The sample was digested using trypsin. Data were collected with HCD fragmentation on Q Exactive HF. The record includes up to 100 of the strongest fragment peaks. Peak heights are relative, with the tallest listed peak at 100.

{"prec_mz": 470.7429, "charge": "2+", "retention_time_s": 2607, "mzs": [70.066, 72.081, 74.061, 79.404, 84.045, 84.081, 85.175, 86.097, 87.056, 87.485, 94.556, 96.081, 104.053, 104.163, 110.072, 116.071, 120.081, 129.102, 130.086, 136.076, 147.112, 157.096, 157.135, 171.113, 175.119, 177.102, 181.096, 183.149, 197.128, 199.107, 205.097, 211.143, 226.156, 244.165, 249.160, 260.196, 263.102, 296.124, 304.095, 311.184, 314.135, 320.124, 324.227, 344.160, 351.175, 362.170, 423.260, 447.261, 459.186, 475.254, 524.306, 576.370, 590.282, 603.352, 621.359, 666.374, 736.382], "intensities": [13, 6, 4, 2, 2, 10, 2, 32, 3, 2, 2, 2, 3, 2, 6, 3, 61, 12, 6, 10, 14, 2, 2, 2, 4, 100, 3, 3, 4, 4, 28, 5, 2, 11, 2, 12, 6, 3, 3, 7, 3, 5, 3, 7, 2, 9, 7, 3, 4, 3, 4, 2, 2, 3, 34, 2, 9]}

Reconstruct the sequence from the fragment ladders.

Neutral mass 939.471 Da (precursor m/z 470.7429, 2+).

The y ladder begins at 19.018 (water plus a proton) and is read from the C-terminus:
y1 147.112: +128.094 = K
y2 260.196: +113.084 = L/I
y3 423.260: +163.064 = Y
y4 524.306: +101.046 = T
y5 621.359: +97.053 = P
y6 736.382: +115.023 = D
Subtracting the last y ion from MH+: 204.10 = perhaps F + G (order unknown)

b ladder (N-terminus first), start = proton (1.007):
b2 205.097: +204.090 = perhaps F + G (order unknown)
b3 320.124: +115.027 = D

Reading, N- to C-terminus: <204.090>DPTYLK (unresolved stretches are given as masses). L is written for L/I.

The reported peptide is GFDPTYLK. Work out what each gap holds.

204.090 Da is GF, whose residues add up to 204.090.
Peptide mass: 939.470 Da (calculated).

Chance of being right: 99%
Annotation: 147.112 y1 | 260.196 y2 | 423.260 y3 | 524.306 y4 | 621.359 y5 | 311.184 y5++ | 736.382 y6 | 205.097 b2 | 320.124 b3 | 129.102 y1-H2O | 130.086 y1-NH3 | 603.352 y5-H2O | 177.102 a2 | 171.113 internal PT-CO | 181.096 internal PT-H2O | 199.107 internal PT | 263.102 internal FD | 296.124 internal DPT-H2O | 314.135 internal DPT | 344.160 internal PTY-H2O | 362.170 internal PTY | 475.254 internal PTYL | 70.066 Imm-P | 74.061 Imm-T | 84.081 Imm-K-NH3 | 86.097 Imm-L/I | 120.081 Imm-F | 136.076 Imm-Y